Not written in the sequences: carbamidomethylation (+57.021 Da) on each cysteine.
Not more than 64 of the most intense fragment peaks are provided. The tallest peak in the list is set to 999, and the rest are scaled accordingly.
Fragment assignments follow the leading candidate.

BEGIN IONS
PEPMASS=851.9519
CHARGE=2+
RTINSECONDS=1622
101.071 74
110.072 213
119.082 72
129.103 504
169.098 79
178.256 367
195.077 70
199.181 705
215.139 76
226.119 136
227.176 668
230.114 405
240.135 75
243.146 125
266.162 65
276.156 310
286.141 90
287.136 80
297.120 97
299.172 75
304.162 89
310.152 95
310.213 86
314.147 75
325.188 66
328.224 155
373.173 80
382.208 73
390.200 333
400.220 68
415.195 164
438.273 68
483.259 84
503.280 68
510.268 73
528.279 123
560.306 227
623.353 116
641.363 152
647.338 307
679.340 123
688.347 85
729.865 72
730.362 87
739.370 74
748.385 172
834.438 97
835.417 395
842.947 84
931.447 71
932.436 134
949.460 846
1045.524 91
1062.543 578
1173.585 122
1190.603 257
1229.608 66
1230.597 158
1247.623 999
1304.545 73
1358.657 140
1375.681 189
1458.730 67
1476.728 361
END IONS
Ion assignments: [(276.156, "y2 +KE"), (390.200, "y3 +N"), (503.280, "y4 +L"), (560.306, "y5 +G"), (647.338, "y6 +S"), (748.385, "y7 +T"), (835.417, "y8 +S"), (949.460, "y9 +N"), (1062.543, "y10 +I"), (1190.603, "y11 +Q"), (1247.623, "y12 +G"), (1375.681, "y13 +Q"), (688.347, "y13²⁺"), (1476.728, "y14 +T"), (227.176, "b2 +IL"), (328.224, "b3 +T"), (641.363, "b6 +QGQ"), (373.173, "y3-NH3"), (931.447, "y9-H2O"), (932.436, "y9-NH3"), (1045.524, "y10-NH3"), (1173.585, "y11-NH3"), (1229.608, "y12-H2O"), (1230.597, "y12-NH3"), (1358.657, "y13-NH3"), (679.340, "y13-H2O²⁺"), (1458.730, "y14-H2O"), (729.865, "y14-H2O²⁺"), (310.213, "b3-H2O"), (438.273, "b4-H2O"), (623.353, "b6-H2O"), (199.181, "a2"), (842.947, "prec-H2O²⁺"), (215.139, "internal LT"), (230.114, "internal TQ"), (243.146, "internal NK"), (287.136, "internal TQG"), (299.172, "internal GQI"), (314.147, "internal QGQ"), (400.220, "internal LTQG"), (415.195, "internal TQGQ"), (101.071, "Imm-Q"), (730.362, "y14-H2O²⁺+i")]
Candidate: ILTQGQINSTSGLNKE
Confidence in the match: very high
Modifications: none
Error: -0.3 ppm
Explained intensity: 78%
Cleavages seen: 13 of 15
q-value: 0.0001
Source protein: Lysine-specific demethylase 9 (RSBN1, Q5VWQ0)
Position in protein: 292-307
Species: Homo sapiens
Observed mass: 1701.889 Da
Order taken from the database: K15-E16

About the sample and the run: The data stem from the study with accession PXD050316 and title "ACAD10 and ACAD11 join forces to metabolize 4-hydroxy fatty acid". Origin (species): Homo sapiens. Experimental condition: material: cell lysate affinity pull-down; extract: anti-HA pull-down. Enzyme: Glu-C. The instrument was Orbitrap Fusion Lumos, and the fragmentation method was HCD.